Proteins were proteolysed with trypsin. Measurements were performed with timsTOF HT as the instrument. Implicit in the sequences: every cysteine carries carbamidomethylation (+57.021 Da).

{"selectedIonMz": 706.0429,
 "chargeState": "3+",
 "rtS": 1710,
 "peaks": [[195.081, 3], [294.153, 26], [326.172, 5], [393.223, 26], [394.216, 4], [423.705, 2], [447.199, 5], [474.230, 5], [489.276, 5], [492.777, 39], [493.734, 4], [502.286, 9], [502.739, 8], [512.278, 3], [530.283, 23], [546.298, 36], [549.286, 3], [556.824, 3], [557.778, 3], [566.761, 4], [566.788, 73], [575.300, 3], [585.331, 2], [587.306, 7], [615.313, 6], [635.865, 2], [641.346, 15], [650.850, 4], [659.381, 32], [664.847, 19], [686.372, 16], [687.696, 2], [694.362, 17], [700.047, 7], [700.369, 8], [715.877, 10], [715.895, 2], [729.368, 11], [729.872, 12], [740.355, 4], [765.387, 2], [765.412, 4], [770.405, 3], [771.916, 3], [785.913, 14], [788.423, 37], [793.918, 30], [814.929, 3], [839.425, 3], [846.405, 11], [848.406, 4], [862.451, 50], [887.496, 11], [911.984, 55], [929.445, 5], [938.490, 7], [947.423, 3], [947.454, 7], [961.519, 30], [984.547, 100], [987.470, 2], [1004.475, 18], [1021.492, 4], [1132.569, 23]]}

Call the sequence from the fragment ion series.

Precursor: m/z 706.0429; charge: 3+; neutral mass: 2115.107 Da.

y fragments, read from the C-terminus, starting with one water and one proton (19.018):
y? 489.276: +470.258 = a gap (residues unknown)
y? 546.298: +57.022 = G
y? 659.381: +113.083 = L/I
y? 788.423: +129.042 = E
y? 887.496: +99.073 = V
y? 984.547: +97.051 = P
MH+ exceeds the last y ion by 1131.57, corresponding to a gap (residues unknown)

b series, read from the N-terminus, beginning at a proton (1.007):
b? 294.153: +293.146 = a gap (could be H + R, in either order)
b? 393.223: +99.070 = V
b? 530.283: +137.060 = H
b? 587.306: +57.023 = G
b? 686.372: +99.066 = V
b? 846.405: +160.033 = C(+57.02)
b? 947.454: +101.049 = T
b? 1004.475: +57.021 = G
b? 1132.569: +128.094 = K

Combined: (293.146 Da)VHGVCTGKPVELG(470.258 Da). These steps give only the mass of each gap. Mass does not tell L from I, so L stands for either.

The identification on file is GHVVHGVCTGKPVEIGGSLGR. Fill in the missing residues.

293.146 = GHV (calculated 293.149)
470.258 = GSLGR (calculated 470.260)
Total: 2115.101 Da calculated, 2115.107 Da from the precursor.

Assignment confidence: 0.99
Annotated peaks: 294.153 [b3] | 326.172 [internal-PVE] | 393.223 [b4] | 423.705 [b8++] | 447.199 [internal-CTGK] | 474.230 [b9++] | 489.276 [y5] | 492.777 [y10++] | 493.734 [b10-H2O++] | 502.286 [a5] | 502.739 [b10++] | 512.278 [b5-H2O] | 530.283 [b5] | 546.298 [y6] | 556.824 [y11++] | 557.778 [b11-H2O++] | 566.788 [b11++] | 585.331 [y12++] | 587.306 [b6] | 615.313 [b12++] | 635.865 [y13++] | 641.346 [y19+++] | 659.381 [y7] | 664.847 [b13++] | 686.372 [b7] | 700.047 [prec-H2O+++] | 700.369 [prec-NH3+++] | 715.877 [y14++] | 729.368 [b14++] | 729.872 [b14++ M+1] | 765.412 [y15++] | 770.405 [y8-H2O] | 785.913 [b15++] | 788.423 [y8] | 793.918 [y16++] | 846.405 [b8] | 862.451 [y17++] | 887.496 [y9] | 911.984 [y18++] | 929.445 [b9-H2O] | 947.454 [b9] | 961.519 [y19++] | 984.547 [y10] | 1004.475 [b10] | 1132.569 [b11]